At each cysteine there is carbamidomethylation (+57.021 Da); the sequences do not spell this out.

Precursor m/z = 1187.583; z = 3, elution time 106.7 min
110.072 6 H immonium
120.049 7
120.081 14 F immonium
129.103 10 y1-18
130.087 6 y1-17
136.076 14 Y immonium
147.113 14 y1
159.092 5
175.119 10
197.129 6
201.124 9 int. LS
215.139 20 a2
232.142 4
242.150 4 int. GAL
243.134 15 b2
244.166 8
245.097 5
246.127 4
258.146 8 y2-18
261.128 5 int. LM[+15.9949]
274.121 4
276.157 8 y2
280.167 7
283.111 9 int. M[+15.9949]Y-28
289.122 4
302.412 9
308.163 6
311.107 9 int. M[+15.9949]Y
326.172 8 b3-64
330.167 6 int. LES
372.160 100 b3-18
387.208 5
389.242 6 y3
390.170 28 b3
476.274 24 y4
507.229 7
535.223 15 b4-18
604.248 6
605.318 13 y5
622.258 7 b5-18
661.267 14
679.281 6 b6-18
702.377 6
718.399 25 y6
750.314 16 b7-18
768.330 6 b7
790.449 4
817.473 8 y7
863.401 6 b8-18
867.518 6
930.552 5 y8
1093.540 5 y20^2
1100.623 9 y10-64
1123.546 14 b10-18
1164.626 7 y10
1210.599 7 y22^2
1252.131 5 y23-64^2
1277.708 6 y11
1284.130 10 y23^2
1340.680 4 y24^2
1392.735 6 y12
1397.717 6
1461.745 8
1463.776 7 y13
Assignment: ELM[+15.9949]YSGALLFFSHGQQNSAADLSM[+15.9949]LVLESLEK
Assignment confidence: 99%
PTMs: oxidation on M3 and oxidation on M24 | Calculated monoisotopic mass: 3559.7215 Da | Bonds covered: 19 of 31 | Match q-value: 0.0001 | From protein: Golgi to ER traffic protein 4 homolog (GET4, Q7L5D6) | Organism: Homo sapiens | Measured neutral mass: 3559.727 Da | Order not shown by the fragments: E1-L2, Y4-A7, F11-S12, H13-A19, S23-M24

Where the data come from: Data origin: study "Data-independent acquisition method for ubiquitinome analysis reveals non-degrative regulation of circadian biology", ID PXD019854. Species: Homo sapiens. Experimental condition: strain: U2OS; material: cells; treatment: MG132 (proteasome inhibitor); dose: 10 µM; time: 4 h; medium: DMEM with 10% fetal bovine serum; extract: diGly (K-ε-GG) antibody enrichment; fraction: pool P1. Proteins were proteolysed with trypsin. The spectra come from Q Exactive, and fragmentation was by HCD.